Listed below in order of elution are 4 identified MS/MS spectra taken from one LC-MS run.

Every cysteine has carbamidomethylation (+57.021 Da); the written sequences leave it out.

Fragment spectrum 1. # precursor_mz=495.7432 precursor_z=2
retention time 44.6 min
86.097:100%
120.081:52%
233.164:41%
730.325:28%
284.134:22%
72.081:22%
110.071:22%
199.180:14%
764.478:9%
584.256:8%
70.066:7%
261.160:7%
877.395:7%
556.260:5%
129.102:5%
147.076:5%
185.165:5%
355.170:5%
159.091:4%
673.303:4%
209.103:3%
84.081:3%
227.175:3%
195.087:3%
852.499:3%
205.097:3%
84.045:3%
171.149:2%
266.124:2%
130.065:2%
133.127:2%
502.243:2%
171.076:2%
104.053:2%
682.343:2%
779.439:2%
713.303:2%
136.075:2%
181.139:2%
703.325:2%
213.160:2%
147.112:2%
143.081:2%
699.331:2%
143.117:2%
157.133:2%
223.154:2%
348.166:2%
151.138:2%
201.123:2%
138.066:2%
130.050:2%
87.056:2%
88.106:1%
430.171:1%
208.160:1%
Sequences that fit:
- LFGGNFAHQ (prob. 99%)
Peaks accounted for: 84.045 [imm(Q-17)] | 86.097 [imm(L/I)] | 87.056 [imm(N)] | 110.071 [imm(H)] | 120.081 [imm(F)] | 130.050 [y1-17] | 147.076 [y1] | 205.097 [FG internal] | 209.103 [AH internal] | 233.164 [a2] | 261.160 [b2] | 266.124 [y2-18] | 284.134 [y2] | 355.170 [y3] | 502.243 [y4] | 673.303 [y6] | 713.303 [y7-17] | 730.325 [y7] | 877.395 [y8]

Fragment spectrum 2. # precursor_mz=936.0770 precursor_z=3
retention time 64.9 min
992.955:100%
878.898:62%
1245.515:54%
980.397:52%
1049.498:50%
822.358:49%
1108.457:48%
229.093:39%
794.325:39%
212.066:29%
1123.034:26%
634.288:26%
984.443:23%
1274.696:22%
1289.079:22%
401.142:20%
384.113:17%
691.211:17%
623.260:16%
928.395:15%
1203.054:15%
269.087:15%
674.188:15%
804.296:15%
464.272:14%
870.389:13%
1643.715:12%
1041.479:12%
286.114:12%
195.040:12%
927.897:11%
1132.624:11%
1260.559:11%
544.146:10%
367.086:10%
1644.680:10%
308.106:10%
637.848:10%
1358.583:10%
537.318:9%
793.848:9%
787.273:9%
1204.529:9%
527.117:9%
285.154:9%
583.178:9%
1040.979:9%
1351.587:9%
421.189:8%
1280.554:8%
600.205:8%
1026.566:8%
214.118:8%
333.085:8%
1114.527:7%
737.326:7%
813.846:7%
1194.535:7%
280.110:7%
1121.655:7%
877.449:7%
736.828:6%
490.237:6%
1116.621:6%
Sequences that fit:
- NNGDCFILDLGNNIHQWCGSNSNR picked at isotope +1 (prob. 90%)
Peaks accounted for: 212.066 [b2-17] | 229.093 [b2] | 269.087 [b3-17] | 280.110 [CF-28 internal] | 285.154 [LGN internal] | 286.114 [b3] | 308.106 [CF internal] | 333.085 [GDC internal] | 384.113 [b4-17] | 401.142 [b4] | 421.189 [CFI internal] | 490.237 [y4] | 544.146 [b5-17] | 623.260 [y10^2+] | 634.288 [y6] | 691.211 [b6-17] | 736.828 [y12^2+] | 737.326 [y12^2+ 13C] | 793.848 [y13^2+] | 794.325 [y7] | 804.296 [b7-17] | 813.846 [y14-17^2+] | 822.358 [y14^2+] | 870.389 [y15-17^2+] | 878.898 [y15^2+] | 927.897 [y16-17^2+] | 928.395 [y16-17^2+ 13C] | 980.397 [y8] | 984.443 [y17-17^2+] | 992.955 [y17^2+] | 1040.979 [y18-17^2+] | 1041.479 [y18-17^2+ 13C] | 1049.498 [y18^2+] | 1108.457 [y9] | 1114.527 [y19-17^2+] | 1123.034 [y19^2+] | 1194.535 [y20-17^2+] | 1203.054 [y20^2+] | 1245.515 [y10] | 1260.559 [y21^2+] | 1280.554 [y22-17^2+] | 1289.079 [y22^2+] | 1643.715 [y14]

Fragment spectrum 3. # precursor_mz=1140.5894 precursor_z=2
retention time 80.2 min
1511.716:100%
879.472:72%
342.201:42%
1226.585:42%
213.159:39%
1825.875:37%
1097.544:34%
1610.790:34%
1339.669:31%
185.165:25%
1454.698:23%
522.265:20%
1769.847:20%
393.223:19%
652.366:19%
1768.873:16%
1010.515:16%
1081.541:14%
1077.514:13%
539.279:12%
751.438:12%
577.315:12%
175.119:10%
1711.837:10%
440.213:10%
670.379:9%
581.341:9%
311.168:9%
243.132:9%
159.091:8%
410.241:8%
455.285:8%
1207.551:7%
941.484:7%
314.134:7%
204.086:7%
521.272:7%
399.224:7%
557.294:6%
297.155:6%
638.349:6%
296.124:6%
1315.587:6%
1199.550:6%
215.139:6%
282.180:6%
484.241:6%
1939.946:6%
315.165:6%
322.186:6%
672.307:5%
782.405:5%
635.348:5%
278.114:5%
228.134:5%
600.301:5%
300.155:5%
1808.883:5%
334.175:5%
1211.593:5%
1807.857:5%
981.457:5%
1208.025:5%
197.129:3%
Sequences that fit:
- VIELGGTVGDIESMPFIEAFR (prob. 90%)
Peaks accounted for: 175.119 [y1] | 185.165 [a2] | 213.159 [b2] | 215.139 [IE-28 internal] | 228.134 [LGG internal] | 243.132 [IE internal] | 300.155 [ELG internal] | 315.165 [GGTV internal] | 322.186 [y2] | 342.201 [b3] | 393.223 [y3] | 455.285 [b4] | 522.265 [y4] | 635.348 [y5] | 652.366 [b7-18] | 670.379 [b7] | 751.438 [b8-18] | 879.472 [y7] | 941.484 [b10] | 1010.515 [y8] | 1097.544 [y9] | 1226.585 [y10] | 1339.669 [y11] | 1454.698 [y12] | 1511.716 [y13] | 1610.790 [y14] | 1711.837 [y15] | 1768.873 [y16] | 1807.857 [y17-18] | 1825.875 [y17]

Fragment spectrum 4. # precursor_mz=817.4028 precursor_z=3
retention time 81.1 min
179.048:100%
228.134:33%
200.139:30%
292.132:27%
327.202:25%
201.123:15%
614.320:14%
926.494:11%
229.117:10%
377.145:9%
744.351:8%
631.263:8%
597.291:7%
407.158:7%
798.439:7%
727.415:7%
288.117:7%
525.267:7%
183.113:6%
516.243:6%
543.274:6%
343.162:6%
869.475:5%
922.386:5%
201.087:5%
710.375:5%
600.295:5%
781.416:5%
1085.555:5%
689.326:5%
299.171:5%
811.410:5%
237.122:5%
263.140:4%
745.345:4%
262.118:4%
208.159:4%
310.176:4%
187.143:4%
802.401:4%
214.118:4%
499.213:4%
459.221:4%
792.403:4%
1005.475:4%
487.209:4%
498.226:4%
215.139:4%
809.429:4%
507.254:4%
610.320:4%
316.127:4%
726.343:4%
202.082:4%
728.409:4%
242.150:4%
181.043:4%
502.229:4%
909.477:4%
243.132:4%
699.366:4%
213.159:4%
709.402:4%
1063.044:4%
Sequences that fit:
- NLVSEAIAAGIFNDLGSGSNIDLC (prob. 90%)
Peaks accounted for: 179.048 [y1] | 200.139 [a2] | 201.087 [EA internal] | 201.123 [DL-28 internal] | 202.082 [SN internal] | 213.159 [LV internal] | 228.134 [b2] | 229.117 [DL internal] | 242.150 [AGI internal] | 262.118 [FN internal] | 288.117 [SEA internal] | 292.132 [y2] | 310.176 [b3-17] | 327.202 [b3] | 343.162 [NDL internal] | 377.145 [FND internal] | 407.158 [y3] | 502.229 [y4-18] | 525.267 [b5-18] | 543.274 [b5] | 597.291 [b6-17] | 614.320 [b6] | 710.375 [b7-17] | 781.416 [b8-17] | 798.439 [b8] | 869.475 [b9] | 909.477 [b10-17] | 922.386 [y9] | 926.494 [b10]

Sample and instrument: The sample comes from Homo sapiens. Experimental condition: strain: HCA2-hTert; material: primary fibroblasts; genotype: ATG5 knockout; treatment: heavy SILAC labeling (13C6 Arg, 13C6 Lys); time: 4 days of labeling; medium: SILAC MEM with 15% dialyzed FBS; setting: confluent quiescent culture; fraction: 6. MS/MS fragmentation: HCD.